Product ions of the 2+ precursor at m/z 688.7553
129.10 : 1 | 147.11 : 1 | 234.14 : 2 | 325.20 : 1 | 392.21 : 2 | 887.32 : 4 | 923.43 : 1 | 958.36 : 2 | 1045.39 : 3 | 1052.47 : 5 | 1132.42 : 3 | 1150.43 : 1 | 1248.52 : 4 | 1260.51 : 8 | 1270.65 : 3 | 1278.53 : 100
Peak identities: 147.11 is y1 +K, 234.14 is y2 +S, 392.21 is y4 +AS, 923.43 is y8, 1052.47 is y9 +E, 129.10 is y1-H2O, 887.32 is b7-H3PO4, 958.36 is b8-H3PO4, 1045.39 is b9-H3PO4, 1132.42 is b10-H3PO4
Assignment: [Acetyl]-S[Phospho]DEEMRDASSK 0.99
Modified residues: acetylation on the N-terminus and phosphorylation on S1 | Chemical formula: C49H82N15O27PS | Theoretical neutral mass: 1375.4963 Da | Error: -0.2 ppm | Backbone bonds with an ion: 5 of 10 | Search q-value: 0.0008 | Precursor neutral mass: 1375.496 Da

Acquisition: Taxonomy: Exaiptasia diaphana. Digestion enzyme: trypsin. The software merged each recognised isotope cluster into one peak at charge 1.